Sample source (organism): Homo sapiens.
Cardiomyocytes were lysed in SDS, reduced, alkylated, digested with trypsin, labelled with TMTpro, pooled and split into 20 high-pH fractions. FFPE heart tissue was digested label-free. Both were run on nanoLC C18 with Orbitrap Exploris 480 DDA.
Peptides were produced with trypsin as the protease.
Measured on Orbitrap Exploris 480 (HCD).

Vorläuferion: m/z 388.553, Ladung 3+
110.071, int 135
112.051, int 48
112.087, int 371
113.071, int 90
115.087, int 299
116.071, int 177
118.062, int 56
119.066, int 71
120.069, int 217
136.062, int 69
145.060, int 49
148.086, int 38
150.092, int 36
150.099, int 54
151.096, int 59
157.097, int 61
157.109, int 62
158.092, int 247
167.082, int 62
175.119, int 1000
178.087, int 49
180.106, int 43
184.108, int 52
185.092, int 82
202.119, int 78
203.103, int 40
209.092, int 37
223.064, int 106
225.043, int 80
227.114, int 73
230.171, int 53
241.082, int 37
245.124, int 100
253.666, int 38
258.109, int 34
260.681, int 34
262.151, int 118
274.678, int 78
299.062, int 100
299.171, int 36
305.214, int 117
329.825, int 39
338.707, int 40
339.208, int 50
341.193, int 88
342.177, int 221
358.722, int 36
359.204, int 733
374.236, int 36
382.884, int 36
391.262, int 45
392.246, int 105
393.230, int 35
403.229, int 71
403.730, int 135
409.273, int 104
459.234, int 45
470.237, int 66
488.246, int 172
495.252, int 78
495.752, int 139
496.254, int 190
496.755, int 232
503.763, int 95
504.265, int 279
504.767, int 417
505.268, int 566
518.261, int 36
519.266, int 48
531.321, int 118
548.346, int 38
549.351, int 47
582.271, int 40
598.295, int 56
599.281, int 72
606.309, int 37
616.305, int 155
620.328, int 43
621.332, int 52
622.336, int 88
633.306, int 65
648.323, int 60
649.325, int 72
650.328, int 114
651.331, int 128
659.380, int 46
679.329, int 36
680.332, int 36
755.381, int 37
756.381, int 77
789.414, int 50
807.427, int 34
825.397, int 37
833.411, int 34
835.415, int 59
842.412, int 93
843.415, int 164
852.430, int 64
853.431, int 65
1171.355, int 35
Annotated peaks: 112.087 (imm. R-NH3), 157.109 (y1-H2O), 158.092 (y1-NH3), 175.119 (y1), 180.106 (y3++), 245.124 (y2-NH3), 262.151 (y2), 274.678 (b2++), 305.214 (tag ion), 338.707 (b3++), 341.193 (y3-H2O), 342.177 (y3-NH3), 359.204 (y3), 392.246 (b1), 403.229 (b4++), 470.237 (y4-H2O), 488.246 (y4), 531.321 (b2-NH3), 548.346 (b2), 598.295 (y5-H2O), 599.281 (y5-NH3), 616.305 (y5), 659.380 (b3-NH3), 755.381 (y6-NH3)
Rank 1: (tmtpro)-SRQEPSR
Estimated probability: 0.99
Alternative assignments: -
Modified residues: a TMTpro tag on the N-terminus
Formula: C41[13C]7H83N15[15N]2O16
Share of listed intensity explained: 39%
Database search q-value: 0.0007
Protein: Chromodomain-helicase-DNA-binding protein 2 (CHD2, O14647)
Protein positions: 115-121
Protein's organism: Homo sapiens